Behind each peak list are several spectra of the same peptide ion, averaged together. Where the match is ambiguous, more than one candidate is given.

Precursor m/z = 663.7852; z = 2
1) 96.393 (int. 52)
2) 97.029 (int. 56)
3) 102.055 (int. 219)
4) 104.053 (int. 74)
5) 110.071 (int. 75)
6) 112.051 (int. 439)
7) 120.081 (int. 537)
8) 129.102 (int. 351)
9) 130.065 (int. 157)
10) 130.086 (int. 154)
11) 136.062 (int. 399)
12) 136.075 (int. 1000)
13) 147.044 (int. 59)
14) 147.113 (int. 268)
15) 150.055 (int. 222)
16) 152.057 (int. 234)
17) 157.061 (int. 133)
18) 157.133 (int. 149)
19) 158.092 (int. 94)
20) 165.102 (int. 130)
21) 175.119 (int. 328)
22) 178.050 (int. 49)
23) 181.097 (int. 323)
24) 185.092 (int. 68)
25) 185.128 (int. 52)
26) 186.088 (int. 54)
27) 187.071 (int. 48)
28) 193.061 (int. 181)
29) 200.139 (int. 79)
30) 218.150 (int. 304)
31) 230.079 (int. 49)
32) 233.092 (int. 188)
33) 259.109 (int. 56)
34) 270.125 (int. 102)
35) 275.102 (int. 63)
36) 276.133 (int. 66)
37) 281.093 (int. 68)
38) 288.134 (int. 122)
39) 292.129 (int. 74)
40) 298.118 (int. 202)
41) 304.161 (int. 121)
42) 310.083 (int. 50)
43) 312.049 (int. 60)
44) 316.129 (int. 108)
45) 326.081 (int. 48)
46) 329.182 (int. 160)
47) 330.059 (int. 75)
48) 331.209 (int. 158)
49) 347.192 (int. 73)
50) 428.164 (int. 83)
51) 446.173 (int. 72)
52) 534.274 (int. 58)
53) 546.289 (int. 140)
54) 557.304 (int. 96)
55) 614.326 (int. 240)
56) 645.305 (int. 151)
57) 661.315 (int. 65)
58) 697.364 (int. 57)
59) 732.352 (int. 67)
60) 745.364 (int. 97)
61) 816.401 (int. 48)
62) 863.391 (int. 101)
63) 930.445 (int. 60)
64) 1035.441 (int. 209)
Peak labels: 175.119 y1 +R | 304.161 y2 +E | 546.289 y4 +IE | 661.315 y5 +D | 732.352 y6 +A | 863.391 y7 +M | 1035.441 y9 +GD | 292.129 b2 +YQ | 158.092 y1-NH3 | 275.102 b2-NH3 | 102.055 immonium E | 104.053 immonium M | 136.075 immonium Y
Match: YQGDMADIEER
Match confidence: 99%
Next best: n/a
Calculated mass: 1325.5558 Da
Intensity explained: 26%

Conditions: The biological source of the sample is Escherichia coli. Fragment ions were generated by HCD.